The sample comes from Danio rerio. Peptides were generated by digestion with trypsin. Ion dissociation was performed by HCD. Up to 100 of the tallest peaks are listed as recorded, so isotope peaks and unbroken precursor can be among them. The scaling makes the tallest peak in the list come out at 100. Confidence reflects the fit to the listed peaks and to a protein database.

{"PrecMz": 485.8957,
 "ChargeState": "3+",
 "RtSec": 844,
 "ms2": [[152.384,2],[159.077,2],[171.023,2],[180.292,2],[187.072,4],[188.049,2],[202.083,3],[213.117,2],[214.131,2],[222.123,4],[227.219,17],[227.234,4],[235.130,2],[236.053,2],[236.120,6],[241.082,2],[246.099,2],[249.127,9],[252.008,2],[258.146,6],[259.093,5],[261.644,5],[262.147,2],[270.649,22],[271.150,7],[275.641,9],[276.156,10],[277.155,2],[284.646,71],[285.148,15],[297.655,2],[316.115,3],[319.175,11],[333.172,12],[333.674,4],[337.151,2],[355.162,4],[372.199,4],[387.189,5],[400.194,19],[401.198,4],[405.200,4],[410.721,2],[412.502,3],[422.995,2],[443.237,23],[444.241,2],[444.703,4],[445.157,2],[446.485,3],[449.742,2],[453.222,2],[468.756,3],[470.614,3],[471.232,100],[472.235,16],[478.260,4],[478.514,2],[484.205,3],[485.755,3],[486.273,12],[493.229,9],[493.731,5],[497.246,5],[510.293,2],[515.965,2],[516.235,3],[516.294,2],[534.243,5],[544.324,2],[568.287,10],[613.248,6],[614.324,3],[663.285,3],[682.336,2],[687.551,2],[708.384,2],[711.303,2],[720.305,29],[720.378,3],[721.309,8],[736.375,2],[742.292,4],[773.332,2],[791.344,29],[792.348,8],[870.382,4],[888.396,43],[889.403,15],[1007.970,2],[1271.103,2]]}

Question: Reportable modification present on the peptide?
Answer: No, nothing to report.

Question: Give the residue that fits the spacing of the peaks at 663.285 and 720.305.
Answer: The step is 57.020; glycine (G) has residue mass 57.021 and matches it.

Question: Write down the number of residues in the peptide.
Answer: Length: 14 residues.

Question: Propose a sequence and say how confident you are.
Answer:
  GRGEAPPAGEEEEK (0.99)

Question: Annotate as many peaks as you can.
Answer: {"159.077": "internal-GE-CO", "187.072": "internal-GE", "214.131": "b2", "236.120": "b5²⁺", "241.082": "internal-EE-H2O", "258.146": "y2-H2O", "259.093": "internal-EE", "275.641": "b6-H2O²⁺", "276.156": "y2", "284.646": "b6²⁺", "285.148": "b6²⁺ iso1", "316.115": "internal-GEE", "333.172": "b7²⁺", "333.674": "b7²⁺ iso1", "355.162": "internal-GEAP", "372.199": "a4", "387.189": "y3-H2O", "400.194": "b4", "401.198": "b4 iso1", "405.200": "y3", "443.237": "a5", "444.241": "a5 iso1", "444.703": "y8²⁺", "445.157": "internal-GEEE", "453.222": "b5-H2O", "471.232": "b5", "472.235": "b5 iso1", "484.205": "internal-PAGEE", "493.229": "y9²⁺", "493.731": "y9²⁺ iso1", "516.235": "y4-H2O", "534.243": "y4", "568.287": "b6", "613.248": "internal-PAGEEE", "663.285": "y5", "708.384": "a8", "720.305": "y6", "721.309": "y6 iso1", "736.375": "b8", "773.332": "y7-H2O", "791.344": "y7", "792.348": "y7 iso1", "870.382": "y8-H2O", "888.396": "y8", "889.403": "y8 iso1"}